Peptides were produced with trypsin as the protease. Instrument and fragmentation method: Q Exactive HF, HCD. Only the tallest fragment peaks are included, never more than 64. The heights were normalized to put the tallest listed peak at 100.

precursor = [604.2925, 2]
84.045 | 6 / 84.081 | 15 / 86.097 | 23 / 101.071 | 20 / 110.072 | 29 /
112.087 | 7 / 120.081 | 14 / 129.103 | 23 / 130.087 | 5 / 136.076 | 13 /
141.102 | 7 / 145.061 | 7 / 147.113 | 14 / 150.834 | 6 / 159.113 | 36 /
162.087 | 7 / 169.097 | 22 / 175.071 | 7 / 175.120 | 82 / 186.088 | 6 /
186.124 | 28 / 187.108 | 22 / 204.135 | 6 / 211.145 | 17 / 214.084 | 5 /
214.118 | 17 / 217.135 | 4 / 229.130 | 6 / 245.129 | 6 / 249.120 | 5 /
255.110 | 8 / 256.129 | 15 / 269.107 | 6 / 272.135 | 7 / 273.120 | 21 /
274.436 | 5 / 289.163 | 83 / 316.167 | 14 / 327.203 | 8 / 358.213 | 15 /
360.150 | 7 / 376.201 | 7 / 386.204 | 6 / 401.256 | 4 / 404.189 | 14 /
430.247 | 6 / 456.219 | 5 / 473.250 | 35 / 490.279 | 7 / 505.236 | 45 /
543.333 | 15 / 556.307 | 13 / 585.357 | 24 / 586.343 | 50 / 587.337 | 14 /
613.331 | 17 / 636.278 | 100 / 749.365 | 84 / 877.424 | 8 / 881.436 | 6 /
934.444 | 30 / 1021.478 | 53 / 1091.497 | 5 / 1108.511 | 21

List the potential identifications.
{"VSSGQLMTDNR": "99%"}

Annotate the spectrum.
ion	m/z
y_1	175.120
y_2	289.163
y_3	404.189
y_4	505.236
y_5	636.278
y_6	749.365
y_7	877.424
y_8	934.444
y_9	1021.478
y_10	1108.511
b_2	187.108
y_2-NH3	272.135
b_2-H2O	169.097
b_3-H2O	256.129
a_2	159.113
int. SG	145.061
int. SS	175.071
int. GQ	186.088
int. SGQ-H2O	255.110
int. SGQ	273.120
int. SSGQ	360.150
int. SGQL	386.204
Q-NH3 immonium	84.045
L/I immonium	86.097
Q immonium	101.071
R-NH3 immonium	112.087

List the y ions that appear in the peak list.
y1, y2, y3, y4, y5, y6, y7, y8, y9 and y10.

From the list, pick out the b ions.
b2.

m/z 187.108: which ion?
The peak at m/z 187.108 is b_2: the first 2 residues (VS), charge 1+.